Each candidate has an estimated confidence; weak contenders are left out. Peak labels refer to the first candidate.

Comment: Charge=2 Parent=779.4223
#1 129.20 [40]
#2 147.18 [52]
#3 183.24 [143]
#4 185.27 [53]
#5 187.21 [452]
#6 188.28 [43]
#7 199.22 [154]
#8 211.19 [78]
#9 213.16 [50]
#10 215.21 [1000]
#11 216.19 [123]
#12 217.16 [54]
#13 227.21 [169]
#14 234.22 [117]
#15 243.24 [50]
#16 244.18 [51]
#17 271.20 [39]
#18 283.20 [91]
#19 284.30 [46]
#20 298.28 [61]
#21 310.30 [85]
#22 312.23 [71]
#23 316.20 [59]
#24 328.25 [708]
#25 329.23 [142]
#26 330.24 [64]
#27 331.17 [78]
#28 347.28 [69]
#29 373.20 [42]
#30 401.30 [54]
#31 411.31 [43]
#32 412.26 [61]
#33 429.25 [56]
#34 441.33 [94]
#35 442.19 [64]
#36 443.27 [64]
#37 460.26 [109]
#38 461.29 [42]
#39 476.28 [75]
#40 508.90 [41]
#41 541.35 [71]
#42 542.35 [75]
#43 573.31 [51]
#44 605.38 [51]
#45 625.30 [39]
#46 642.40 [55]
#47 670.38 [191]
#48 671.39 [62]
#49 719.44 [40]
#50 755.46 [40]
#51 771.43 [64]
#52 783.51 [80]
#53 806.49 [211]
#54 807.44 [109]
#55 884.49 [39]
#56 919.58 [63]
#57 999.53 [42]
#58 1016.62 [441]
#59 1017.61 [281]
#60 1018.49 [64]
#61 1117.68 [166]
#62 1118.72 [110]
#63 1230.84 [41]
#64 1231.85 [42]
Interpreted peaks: 215.21 [b(2)] | 328.25 [b(3)] | 187.21 [a(2)] | 1016.62 [y(9)] | 1017.61 [y(9) M+1] | 806.49 [y(7)] | 1117.68 [y(10)] | 234.22 [y(2)] | 1118.72 [y(10) M+1] | 460.26 [y(8) 2+] | 807.44 [y(7) M+1] | 441.33 [b(4)] | 310.30 [b(3)-H2O] | 542.35 [b(5)] | 476.28 [y(4)] | 347.28 [y(3)] | 919.58 [y(8)] | 147.18 [y(1)] | 605.38 [y(5)] | 999.53 [y(9)-NH3] | 508.90 [y(9) 2+] | 1230.84 [y(11)] | 129.20 [y(1)-H2O] | 719.44 [y(6)]
Best candidate: DVILTPISNEEISK
How sure: almost certain, 99%
Mods: none | Elemental formula: C68H116N16O25 | Monoisotopic mass: 1556.8298 Da | Intensity explained: 61% | Bonds covered: 12 of 13 | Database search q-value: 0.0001 | Neutral mass: 1556.830 Da

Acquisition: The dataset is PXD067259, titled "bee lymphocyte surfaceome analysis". Sample origin: Apis mellifera. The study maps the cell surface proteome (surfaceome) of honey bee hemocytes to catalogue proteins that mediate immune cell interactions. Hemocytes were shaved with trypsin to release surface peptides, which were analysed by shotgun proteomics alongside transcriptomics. Sample conditions: material: hemocytes; extract: cell-surface tryptic shaving peptides. The sample was digested using trypsin. MS instrument: Orbitrap Exploris 240 | fragmentation: HCD. Low-resolution MS/MS; allow 0.5 m/z on fragment masses.